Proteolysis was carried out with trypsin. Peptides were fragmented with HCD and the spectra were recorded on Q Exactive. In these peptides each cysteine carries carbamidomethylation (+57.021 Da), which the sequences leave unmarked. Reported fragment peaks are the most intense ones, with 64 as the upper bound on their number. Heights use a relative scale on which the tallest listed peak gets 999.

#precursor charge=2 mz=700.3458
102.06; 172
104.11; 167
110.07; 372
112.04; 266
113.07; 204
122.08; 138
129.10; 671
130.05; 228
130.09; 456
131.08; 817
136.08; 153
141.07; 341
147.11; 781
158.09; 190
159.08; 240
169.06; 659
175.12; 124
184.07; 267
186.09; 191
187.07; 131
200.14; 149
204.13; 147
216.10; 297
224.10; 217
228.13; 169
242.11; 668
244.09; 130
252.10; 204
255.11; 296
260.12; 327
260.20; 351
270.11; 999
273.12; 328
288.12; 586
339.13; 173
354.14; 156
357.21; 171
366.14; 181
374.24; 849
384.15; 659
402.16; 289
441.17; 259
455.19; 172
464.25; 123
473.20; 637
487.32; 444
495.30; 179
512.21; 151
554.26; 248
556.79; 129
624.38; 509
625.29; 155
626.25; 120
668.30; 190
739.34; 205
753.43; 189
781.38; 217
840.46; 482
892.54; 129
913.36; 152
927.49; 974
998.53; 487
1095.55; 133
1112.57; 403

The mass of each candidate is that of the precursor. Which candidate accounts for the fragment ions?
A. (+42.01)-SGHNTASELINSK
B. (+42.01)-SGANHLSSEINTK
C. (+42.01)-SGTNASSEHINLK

Answer: C

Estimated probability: 0.99
Ion assignments: 102.06: a1, 110.07: immonium H, 129.10: y1-H2O, 130.05: b1, 130.09: y1-NH3, 147.11: y1, 158.09: internal NA-CO, 159.08: a2, 169.06: b2-H2O, 186.09: internal NA, 187.07: b2, 200.14: internal IN-CO, 216.10: internal TN, 228.13: internal IN, 255.11: internal GTN-H2O, 260.12: a3, 260.20: y2, 270.11: b3-H2O, 273.12: internal GTN, 288.12: b3, 354.14: internal SEH, 357.21: y3-NH3, 374.24: y3, 384.15: b4-H2O, 402.16: b4, 441.17: internal SSEH, 455.19: b5-H2O, 464.25: y8(2+), 473.20: b5, 487.32: y4, 556.79: y10(2+), 624.38: y5, 753.43: y6, 840.46: y7, 913.36: b9, 927.49: y8, 998.53: y9, 1095.55: y10-NH3, 1112.57: y10